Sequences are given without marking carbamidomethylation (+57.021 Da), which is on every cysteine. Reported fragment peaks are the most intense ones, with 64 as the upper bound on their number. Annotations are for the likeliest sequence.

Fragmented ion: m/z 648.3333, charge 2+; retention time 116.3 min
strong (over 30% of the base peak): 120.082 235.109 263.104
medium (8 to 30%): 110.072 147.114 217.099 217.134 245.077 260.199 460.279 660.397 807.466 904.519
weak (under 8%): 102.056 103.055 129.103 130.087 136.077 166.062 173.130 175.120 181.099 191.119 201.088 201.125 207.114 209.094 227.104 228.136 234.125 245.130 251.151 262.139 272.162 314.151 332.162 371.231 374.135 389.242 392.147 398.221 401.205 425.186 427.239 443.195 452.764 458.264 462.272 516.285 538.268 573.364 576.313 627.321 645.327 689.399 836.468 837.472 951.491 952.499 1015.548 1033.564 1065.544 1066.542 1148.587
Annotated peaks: y1 = 147.114, y2 = 260.199, y3 = 389.242, y4 = 460.279, y5 = 573.364, y6 = 660.397, y7 = 807.466, y8 = 904.519, y8^2 = 452.764, y9 = 1033.564, y10 = 1148.587, b2 = 263.104, b3 = 392.147, y1-H2O = 129.103, y1-NH3 = 130.087, y3-H2O = 371.231, y9-H2O = 1015.548, b3-H2O = 374.135, a2 = 235.109, internal SI-CO = 173.130, internal AE = 201.088, internal SI = 201.125, internal EP-H2O = 209.094, internal PF-CO = 217.134, internal EP = 227.104, internal DE = 245.077, internal PF = 245.130, internal SIA = 272.162, internal PFS-H2O = 314.151, internal PFS = 332.162, internal SIAE = 401.205, internal PFSIA = 516.285, internal PFSIAE = 645.327, imm. E = 102.056, imm. F = 120.082
Peptide candidates: {"FDEPFSIAELK": "firm, 99%"}
Mods: none; Error: +5.8 ppm; Intensity explained: 75%; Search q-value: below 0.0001; From protein: Glycerol-3-phosphate dehydrogenase (GUT2, A0A1D8PMP1); Residues: 560-570; Species: Candida albicans

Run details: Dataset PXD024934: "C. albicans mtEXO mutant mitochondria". The specimen is from Candida albicans. Conditions of this sample: material: isolated mitochondria; extract: FASP trypsin digest. The enzyme used for digestion was trypsin. The fragmentation method was HCD, and the measurements were made on LTQ Orbitrap Elite.